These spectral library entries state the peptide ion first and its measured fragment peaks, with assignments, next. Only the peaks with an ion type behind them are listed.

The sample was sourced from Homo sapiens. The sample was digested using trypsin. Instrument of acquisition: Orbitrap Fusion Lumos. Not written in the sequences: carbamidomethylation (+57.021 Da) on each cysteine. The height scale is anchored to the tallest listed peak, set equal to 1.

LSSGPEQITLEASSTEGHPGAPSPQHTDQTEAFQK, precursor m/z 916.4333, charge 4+
173.128 = 0.13 "a2"
187.144 = 0.66 "int IT-CO"
201.123 = 0.18 "b2"
215.140 = 0.30 "int IT"
227.103 = 0.41 "int PE"
257.160 = 0.15 "y2-H2O"
258.145 = 0.24 "y2-NH3"
284.124 = 0.23 "int GPE"
355.163 = 0.76 "int PEQ"
412.182 = 0.16 "int GPEQ"
422.242 = 0.15 "y3"
493.284 = 0.17 "y4"
602.781 = 0.24 "y10^2"
699.334 = 0.16 "b7"
715.341 = 0.20 "y12^2"
723.369 = 0.22 "y6"
798.391 = 0.14 "y14-H2O^2"
807.380 = 0.24 "y14^2"
834.396 = 0.14 "y7-NH3"
851.437 = 0.23 "y7"
879.732 = 0.23 "y25^3"
911.432 = 0.26 "y17-NH3^2"
919.947 = 1.00 "y17^2"
951.114 = 0.33 "y27^3"
966.459 = 0.33 "y8"
1008.456 = 0.16 "y19-NH3^2"
1067.511 = 0.47 "y9"
1175.533 = 0.22 "y22^2"
1204.557 = 0.22 "y10"
1219.064 = 0.37 "y23^2"
1254.591 = 0.46 "y24^2"
1319.105 = 0.30 "y25^2"
1429.677 = 0.15 "y12"
1483.713 = 0.17 "b15-H2O"
1613.781 = 0.20 "y14"
1838.891 = 0.21 "y17"
How sure: 99%

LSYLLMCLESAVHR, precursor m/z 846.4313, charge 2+
175.118 = 0.34 "y1"
201.123 = 0.05 "b2"
223.107 = 0.04 "int SY-CO"
227.175 = 0.07 "int LL"
249.158 = 0.08 "int YL-CO"
251.102 = 0.07 "int SY"
277.154 = 0.08 "int YL"
312.177 = 0.07 "y2"
346.176 = 0.47 "b3-H2O"
364.186 = 0.33 "b3"
390.238 = 0.05 "int YLL"
405.161 = 0.04 "int LMC"
411.246 = 0.05 "y3"
449.276 = 0.12 "a4"
459.262 = 0.06 "b4-H2O"
477.270 = 0.22 "b4"
482.287 = 0.06 "y4"
569.314 = 0.18 "y5"
664.846 = 0.05 "y11^2"
698.357 = 0.19 "y6"
811.440 = 0.23 "y7"
837.433 = 0.05 "parent-H2O^2"
954.442 = 0.04 "y8-NH3"
971.471 = 0.66 "y8"
1102.511 = 1.00 "y9"
1198.579 = 0.04 "y10-NH3"
1215.595 = 0.60 "y10"
1328.681 = 0.16 "y11"
How sure: 99%